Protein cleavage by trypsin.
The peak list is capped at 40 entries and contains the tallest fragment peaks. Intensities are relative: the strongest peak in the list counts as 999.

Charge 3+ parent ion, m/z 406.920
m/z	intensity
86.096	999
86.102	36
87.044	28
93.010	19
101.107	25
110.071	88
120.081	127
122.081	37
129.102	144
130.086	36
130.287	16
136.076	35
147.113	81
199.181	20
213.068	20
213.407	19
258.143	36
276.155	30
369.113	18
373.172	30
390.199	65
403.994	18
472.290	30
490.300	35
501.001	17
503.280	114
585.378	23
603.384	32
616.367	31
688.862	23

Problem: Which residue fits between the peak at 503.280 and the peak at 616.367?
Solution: Here the gap is 113.087, a match for leucine or isoleucine (L/I) with its residue mass of 113.084.

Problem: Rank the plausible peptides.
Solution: KLFTLIINEK, firm

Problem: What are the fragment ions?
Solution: 86.096 immonium L/I, 129.102 y1-H2O, 120.081 immonium F, 503.280 y4, 147.113 y1, 390.199 y3, 258.143 y2-H2O, 130.086 y1-NH3, 490.300 b4, 603.384 b5, 616.367 y5, 472.290 b4-H2O, 276.155 y2, 373.172 y3-NH3, 101.107 a1, 585.378 b5-H2O

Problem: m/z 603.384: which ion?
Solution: What appears at m/z 603.384 is b5, namely the first 5 residues (KLFTL), charge 1+.

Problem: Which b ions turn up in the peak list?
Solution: b4 and b5.

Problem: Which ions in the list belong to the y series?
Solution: y1, y2, y3, y4 and y5.

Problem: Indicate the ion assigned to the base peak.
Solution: What appears at m/z 86.096 is immonium L/I, namely the immonium ion of leucine or isoleucine.